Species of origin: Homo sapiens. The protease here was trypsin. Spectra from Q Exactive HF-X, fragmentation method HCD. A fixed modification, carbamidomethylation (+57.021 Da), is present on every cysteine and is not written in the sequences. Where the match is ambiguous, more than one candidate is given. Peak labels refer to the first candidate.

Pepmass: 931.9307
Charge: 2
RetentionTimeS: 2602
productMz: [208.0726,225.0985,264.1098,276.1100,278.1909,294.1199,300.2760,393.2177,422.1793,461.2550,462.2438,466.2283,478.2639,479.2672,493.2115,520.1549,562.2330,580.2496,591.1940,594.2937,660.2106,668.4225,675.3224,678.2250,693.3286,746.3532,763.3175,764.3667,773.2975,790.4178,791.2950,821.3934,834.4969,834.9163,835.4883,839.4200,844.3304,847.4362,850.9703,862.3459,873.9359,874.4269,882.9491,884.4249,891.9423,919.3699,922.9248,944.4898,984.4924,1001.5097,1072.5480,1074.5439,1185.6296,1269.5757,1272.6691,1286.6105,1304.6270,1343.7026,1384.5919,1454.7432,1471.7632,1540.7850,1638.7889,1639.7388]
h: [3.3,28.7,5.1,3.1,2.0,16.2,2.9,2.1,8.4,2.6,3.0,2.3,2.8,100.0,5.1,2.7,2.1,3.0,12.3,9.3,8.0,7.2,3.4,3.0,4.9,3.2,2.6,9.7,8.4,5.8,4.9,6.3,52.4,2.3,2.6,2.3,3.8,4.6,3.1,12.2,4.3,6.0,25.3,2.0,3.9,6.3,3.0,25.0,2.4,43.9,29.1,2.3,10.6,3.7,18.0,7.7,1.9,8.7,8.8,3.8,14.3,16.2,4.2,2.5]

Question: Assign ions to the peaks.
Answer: b2 at 225.0985, b3-H3PO4 at 294.1199, b4-H3PO4 at 422.1793, y4-H2O at 461.2550, y4-NH3 at 462.2438, internal PGPVD at 466.2283, y4 at 479.2672, b5-H3PO4 at 493.2115, b4 at 520.1549, b6-H3PO4 at 580.2496, b5 at 591.1940, y5 at 594.2937, b6-H2O at 660.2106, b6 at 678.2250, b7-H3PO4 at 693.3286, b8-H3PO4 at 764.3667, b7-H2O at 773.2975, y7 at 790.4178, b9-H3PO4 at 821.3934, y17-H3PO4^2+ at 839.4200, b8-H2O at 844.3304, y8 at 847.4362, b8 at 862.3459, prec-H3PO4^2+ at 882.9491, b9 at 919.3699, prec-H2O^2+ at 922.9248, y9 at 944.4898, y10-NH3 at 984.4924, y10 at 1001.5097, y11 at 1072.5480, y12 at 1185.6296, b13 at 1269.5757, y13 at 1272.6691, b14-H3PO4 at 1286.6105, y14 at 1343.7026, b14 at 1384.5919, y15-NH3 at 1454.7432, y15 at 1471.7632, y16-H3PO4 at 1540.7850

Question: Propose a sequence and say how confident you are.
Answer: SHS(+79.97)QASLAGPGPVDPSNR(+6.02) 0.99

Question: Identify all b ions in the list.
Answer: b2, b4, b5, b6, b8, b9, b13 and b14.

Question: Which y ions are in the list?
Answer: y4, y5, y7, y8, y9, y10, y11, y12, y13, y14 and y15.

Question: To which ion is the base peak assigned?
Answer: It is y4 at m/z 479.2672: the last 4 residues (PSNR), charge 1+.